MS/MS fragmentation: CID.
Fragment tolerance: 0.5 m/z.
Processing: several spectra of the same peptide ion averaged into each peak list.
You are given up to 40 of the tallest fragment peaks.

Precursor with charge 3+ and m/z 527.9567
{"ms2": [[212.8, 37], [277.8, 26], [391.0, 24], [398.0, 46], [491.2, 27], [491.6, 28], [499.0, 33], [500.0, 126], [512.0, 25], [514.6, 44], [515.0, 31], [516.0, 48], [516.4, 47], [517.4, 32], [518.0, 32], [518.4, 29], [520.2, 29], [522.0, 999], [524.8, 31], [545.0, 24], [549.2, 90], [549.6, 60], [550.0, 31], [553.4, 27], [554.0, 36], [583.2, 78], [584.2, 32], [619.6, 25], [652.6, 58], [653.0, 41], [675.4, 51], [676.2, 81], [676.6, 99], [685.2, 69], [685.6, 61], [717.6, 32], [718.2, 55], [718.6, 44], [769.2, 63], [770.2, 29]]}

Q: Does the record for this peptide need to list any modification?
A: Modifications to report: none.

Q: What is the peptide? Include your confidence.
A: VLLSAVTENTYLMK
Posterior probability: 99%

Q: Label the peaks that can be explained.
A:
- 391.0: y3
- 554.0: y4
- 769.2: y6
- 500.0: y8^2
- 549.6: y9^2
- 685.2: y12^2
- 583.2: b6
- 676.2: y12-H2O^2
- 522.0: prec-H2O^3
- 584.2: b6 13C
- 770.2: y6 13C

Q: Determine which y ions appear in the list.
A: y3, y4, y6, y8, y9 and y12.

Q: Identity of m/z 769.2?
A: m/z 769.2, ion y6, the last 6 residues (NTYLMK), charge 1+.

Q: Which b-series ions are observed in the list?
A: b6.